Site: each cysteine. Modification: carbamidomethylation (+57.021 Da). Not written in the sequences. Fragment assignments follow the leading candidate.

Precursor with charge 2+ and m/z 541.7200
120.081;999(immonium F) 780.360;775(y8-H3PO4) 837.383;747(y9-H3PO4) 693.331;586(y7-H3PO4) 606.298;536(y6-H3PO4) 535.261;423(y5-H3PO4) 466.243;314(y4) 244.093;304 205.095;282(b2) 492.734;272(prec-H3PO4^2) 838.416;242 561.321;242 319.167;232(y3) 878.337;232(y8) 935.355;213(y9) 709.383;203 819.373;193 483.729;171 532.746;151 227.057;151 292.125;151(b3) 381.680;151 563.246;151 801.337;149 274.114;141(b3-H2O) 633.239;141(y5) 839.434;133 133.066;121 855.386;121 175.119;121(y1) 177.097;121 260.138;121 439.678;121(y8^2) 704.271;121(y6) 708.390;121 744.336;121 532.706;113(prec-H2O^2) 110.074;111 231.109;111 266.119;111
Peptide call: FGSSAS(+79.97)FGSR (highly likely)
Modified residues: phosphorylation on S6
Formula: C43H64N13O18P
Error: +2.3 ppm
Share of listed intensity explained: 66%
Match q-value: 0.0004

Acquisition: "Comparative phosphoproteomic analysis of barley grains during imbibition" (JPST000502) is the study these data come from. Experimental condition: organism: Hordeum vulgare; strain: Golden Promise; material: embryo; extract: phosphopeptide enrichment (HAMMOC, titania). Enzyme used for proteolysis: trypsin. Acquisition instrument: TripleTOF 5600.